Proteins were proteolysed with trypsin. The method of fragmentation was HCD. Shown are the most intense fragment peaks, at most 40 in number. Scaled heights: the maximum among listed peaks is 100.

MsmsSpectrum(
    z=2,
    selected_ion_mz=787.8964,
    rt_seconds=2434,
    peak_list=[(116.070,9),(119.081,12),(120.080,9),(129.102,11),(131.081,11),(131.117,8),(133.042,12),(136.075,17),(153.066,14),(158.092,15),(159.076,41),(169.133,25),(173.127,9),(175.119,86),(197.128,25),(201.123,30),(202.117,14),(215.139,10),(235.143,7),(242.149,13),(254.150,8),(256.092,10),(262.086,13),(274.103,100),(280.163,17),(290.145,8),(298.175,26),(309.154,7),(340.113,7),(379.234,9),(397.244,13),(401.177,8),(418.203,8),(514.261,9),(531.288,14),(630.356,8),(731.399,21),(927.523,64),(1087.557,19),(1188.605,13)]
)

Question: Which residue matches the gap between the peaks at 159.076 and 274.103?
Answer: The separation is 115.027, consistent with aspartate (D) at residue mass 115.027.

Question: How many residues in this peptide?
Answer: A total of 14 residues.

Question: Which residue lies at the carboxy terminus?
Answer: R, arginine.

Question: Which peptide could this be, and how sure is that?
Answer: TGDLTC[+57.0215]PVTVLQDR
Match probability: 99%
Also possible: none in contention

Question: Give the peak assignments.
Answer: [(274.103, "b3"), (175.119, "y1"), (927.523, "y8"), (159.076, "b2"), (201.123, "int(VT)"), (298.175, "int(PVT)"), (169.133, "int(PV-CO)"), (197.128, "int(PV)"), (731.399, "y6"), (1087.557, "y9"), (280.163, "int(PVT-H2O)"), (158.092, "y1-NH3"), (531.288, "y4"), (242.149, "int(LQ)"), (397.244, "int(PVTV)"), (1188.605, "y10"), (262.086, "int(TC[+57.0215])"), (133.042, "Imm-C(cam)"), (131.081, "a2"), (215.139, "int(LT)"), (256.092, "b3-H2O"), (173.127, "int(VT-CO)"), (514.261, "y4-NH3"), (290.145, "y2"), (418.203, "y3"), (401.177, "y3-NH3"), (630.356, "y5")]

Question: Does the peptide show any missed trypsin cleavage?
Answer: None.

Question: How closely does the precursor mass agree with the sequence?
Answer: The calculated m/z is 787.8958, so the error is +0.8 ppm.

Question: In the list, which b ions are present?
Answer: b2 and b3.

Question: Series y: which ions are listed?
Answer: y1, y2, y3, y4, y5, y6, y8, y9 and y10.